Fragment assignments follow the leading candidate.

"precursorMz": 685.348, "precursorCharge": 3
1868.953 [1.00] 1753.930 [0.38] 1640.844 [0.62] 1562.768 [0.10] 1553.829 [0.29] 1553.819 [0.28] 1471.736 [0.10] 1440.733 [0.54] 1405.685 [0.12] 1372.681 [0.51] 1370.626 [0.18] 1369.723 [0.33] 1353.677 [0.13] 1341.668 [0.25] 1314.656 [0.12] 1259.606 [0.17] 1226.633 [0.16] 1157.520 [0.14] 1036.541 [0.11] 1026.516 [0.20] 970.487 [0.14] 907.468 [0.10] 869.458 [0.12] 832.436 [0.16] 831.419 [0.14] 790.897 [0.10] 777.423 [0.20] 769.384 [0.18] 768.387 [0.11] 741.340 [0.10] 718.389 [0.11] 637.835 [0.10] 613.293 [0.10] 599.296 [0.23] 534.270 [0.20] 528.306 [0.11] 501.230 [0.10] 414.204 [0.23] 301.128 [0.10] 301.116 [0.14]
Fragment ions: 534.270 y4 | 718.389 y6 +AL | 832.436 y7 +N | 1026.516 y9 +GH | 1226.633 y11 +SL | 1341.668 y12 +D | 1440.733 y13 +V | 1553.819 y14 +L | 1640.844 y15 +S | 1753.930 y16 +L | 1868.953 y17 +D | 970.487 y18++ +A | 301.116 b3 +(+57.02)-GAD | 414.204 b4 +L | 501.230 b5 +S
Possible peptides:
1. (+57.02)-GADLSLVDSLGHNALHYSK: fair
2. GAD(+57.02)LSLVDSLGHNALHYSK: speculative
Positional isomers that this scan does not fully resolve.
Neutral mass: 2053.022 Da

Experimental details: The analysed material came from Mus musculus. Conditions of this sample: material: bone marrow myeloma cells; treatment: immunoprecipitation with anti-YBX1 antibody; extract: YBX1 immunoprecipitate, in-gel trypsin digest. Digestion of the proteins employed trypsin. Setup: Q Exactive HF, CID.